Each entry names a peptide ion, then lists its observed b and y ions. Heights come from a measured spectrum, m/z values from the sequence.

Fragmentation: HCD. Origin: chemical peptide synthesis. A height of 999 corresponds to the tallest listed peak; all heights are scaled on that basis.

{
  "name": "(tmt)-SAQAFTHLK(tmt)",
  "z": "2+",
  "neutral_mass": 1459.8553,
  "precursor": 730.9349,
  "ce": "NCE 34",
  "mass_to_charge": [317.202, 376.276, 388.239, 486.759, 489.360, 516.298, 572.837, 587.335, 626.419, 727.466, 734.403, 835.451, 874.535, 945.572, 972.510, 1073.630, 1085.594, 1144.668],
  "intensity": [370, 999, 330, 100, 579, 509, 60, 390, 480, 360, 370, 330, 270, 230, 320, 70, 160, 130],
  "label": ["b1", "y1", "b2", "b7²⁺", "y2", "b3", "y8²⁺", "b4", "y3", "y4", "b5", "b6", "y5", "y6", "b7", "y7", "b8", "y8"]
}

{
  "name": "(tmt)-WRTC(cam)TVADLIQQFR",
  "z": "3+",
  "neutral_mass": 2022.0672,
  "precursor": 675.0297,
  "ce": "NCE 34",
  "mass_to_charge": [175.119, 286.679, 322.187, 337.203, 346.198, 416.250, 417.218, 450.246, 467.742, 495.772, 517.276, 552.795, 578.305, 610.308, 666.850, 691.389, 723.392, 787.422, 804.473, 851.451, 919.500, 924.985, 934.477, 990.537, 1033.545, 1089.605, 1190.653, 1219.609],
  "intensity": [190, 60, 60, 30, 10, 10, 40, 70, 80, 20, 120, 120, 210, 999, 370, 150, 180, 100, 260, 70, 80, 30, 210, 110, 10, 30, 10, 20],
  "label": ["y1", "b2²⁺", "y2", "b3²⁺", "y5²⁺", "b1", "b4²⁺", "y3", "b5²⁺", "y8²⁺", "b6²⁺", "b7²⁺", "y4", "b8²⁺", "b9²⁺", "y5", "b10²⁺", "b11²⁺", "y6", "b12²⁺", "y7", "b13²⁺", "b5", "y8", "b6", "y9", "y10", "b8"]
}

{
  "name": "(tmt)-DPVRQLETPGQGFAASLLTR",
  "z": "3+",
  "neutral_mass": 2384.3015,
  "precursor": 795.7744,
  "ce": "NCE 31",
  "mass_to_charge": [175.119, 345.197, 349.213, 534.306, 584.830, 609.336, 659.859, 660.404, 725.896, 731.441, 754.407, 827.941, 863.460, 878.509, 898.978, 935.531, 942.494, 999.036, 1021.063, 1120.611, 1168.652, 1217.664, 1318.711],
  "intensity": [166, 833, 83, 416, 333, 333, 83, 83, 250, 166, 166, 166, 166, 83, 83, 250, 83, 83, 999, 83, 83, 333, 83],
  "label": ["y1", "b1", "b4²⁺", "b7²⁺", "b8²⁺", "y12²⁺", "y13²⁺", "y6", "b11²⁺", "y7", "b12²⁺", "b13²⁺", "b14²⁺", "y8", "b15²⁺", "y9", "b16²⁺", "b17²⁺", "y19²⁺", "y11", "b8", "y12", "y13"]
}

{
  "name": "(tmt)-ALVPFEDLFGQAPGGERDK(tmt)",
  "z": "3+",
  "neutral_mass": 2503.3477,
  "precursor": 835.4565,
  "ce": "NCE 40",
  "mass_to_charge": [301.207, 324.206, 376.276, 414.291, 491.303, 494.275, 513.360, 529.793, 593.823, 622.333, 647.404, 695.867, 752.409, 757.481, 809.923, 874.444, 886.524, 890.489, 947.978, 987.542, 996.505, 1001.551, 1046.039, 1058.579, 1114.635, 1186.638, 1243.659, 1261.703, 1318.724, 1390.728, 1503.812, 1618.839, 1747.881, 1894.950, 1992.002],
  "intensity": [659, 30, 220, 999, 60, 110, 869, 50, 20, 40, 40, 50, 100, 60, 20, 30, 20, 40, 30, 300, 140, 300, 10, 100, 60, 30, 190, 20, 20, 110, 50, 40, 20, 20, 70],
  "label": ["b1", "y3²⁺", "y1", "b2", "y2", "y7²⁺", "b3", "y8²⁺", "y9²⁺", "y10²⁺", "y3", "y11²⁺", "y12²⁺", "b5", "y13²⁺", "y14²⁺", "b6", "y6", "y15²⁺", "y7", "y16²⁺", "b7", "y17²⁺", "y8", "b8", "y9", "y10", "b9", "b10", "y11", "y12", "y13", "y14", "y15", "y16"]
}

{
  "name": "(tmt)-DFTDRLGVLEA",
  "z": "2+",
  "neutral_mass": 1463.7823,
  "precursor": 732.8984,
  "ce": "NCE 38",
  "mass_to_charge": [345.197, 432.724, 492.266, 517.777, 567.311, 593.313, 623.853, 688.375, 708.340, 757.457, 973.531, 1034.547, 1120.600],
  "intensity": [999, 160, 210, 120, 150, 210, 150, 240, 390, 529, 80, 80, 420],
  "label": ["b1", "b5²⁺", "b2", "b7²⁺", "b8²⁺", "b3", "b9²⁺", "b10²⁺", "b4", "y7", "y9", "b7", "y10"]
}

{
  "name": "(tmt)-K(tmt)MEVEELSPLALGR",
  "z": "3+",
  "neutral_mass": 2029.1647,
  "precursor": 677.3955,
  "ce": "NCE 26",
  "mass_to_charge": [175.119, 232.140, 294.218, 313.703, 345.224, 357.219, 359.738, 416.262, 424.259, 473.793, 529.346, 538.315, 602.836, 626.398, 659.378, 702.894, 713.430, 807.962, 826.515, 843.481, 900.023, 928.534, 955.557, 1084.600, 1183.668, 1312.711, 1404.781],
  "intensity": [130, 40, 80, 110, 40, 40, 70, 40, 589, 380, 30, 450, 709, 470, 829, 999, 470, 170, 220, 240, 80, 100, 140, 130, 110, 20, 30],
  "label": ["y1", "y2", "b1²⁺", "y6²⁺", "y3", "y7²⁺", "b2²⁺", "y4", "b3²⁺", "b4²⁺", "y5", "b5²⁺", "b6²⁺", "y6", "b7²⁺", "b8²⁺", "y7", "b10²⁺", "y8", "b11²⁺", "b12²⁺", "b13²⁺", "y9", "y10", "y11", "y12", "b8"]
}

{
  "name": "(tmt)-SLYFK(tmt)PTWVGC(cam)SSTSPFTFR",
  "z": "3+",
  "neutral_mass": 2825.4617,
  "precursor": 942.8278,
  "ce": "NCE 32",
  "mass_to_charge": [175.119, 317.202, 423.235, 430.286, 549.342, 593.350, 597.868, 648.392, 667.356, 740.418, 741.431, 754.388, 790.966, 819.476, 855.436, 899.492, 1029.500, 1037.048, 1044.033, 1080.564, 1097.676, 1117.567, 1189.531, 1199.099, 1246.552, 1255.641, 1345.620, 1729.800],
  "intensity": [300, 290, 50, 220, 999, 170, 60, 509, 200, 120, 609, 90, 699, 240, 90, 190, 100, 80, 110, 130, 90, 100, 80, 80, 450, 70, 170, 100],
  "label": ["y1", "b1", "y3", "b2", "b5²⁺", "b3", "b6²⁺", "b7²⁺", "y5", "b4", "b8²⁺", "y6", "b9²⁺", "b10²⁺", "y7", "b11²⁺", "y9", "b14²⁺", "y16²⁺", "b15²⁺", "b5", "y17²⁺", "y10", "y18²⁺", "y11", "y19²⁺", "y12", "y15"]
}

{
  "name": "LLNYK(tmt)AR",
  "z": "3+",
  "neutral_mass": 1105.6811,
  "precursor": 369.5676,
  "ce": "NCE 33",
  "mass_to_charge": [175.119, 227.175, 246.156, 302.211, 383.742, 440.764, 497.306],
  "intensity": [130, 40, 30, 40, 120, 999, 639],
  "label": ["y1", "b2", "y2", "y3²⁺", "y4²⁺", "y5²⁺", "y6²⁺"]
}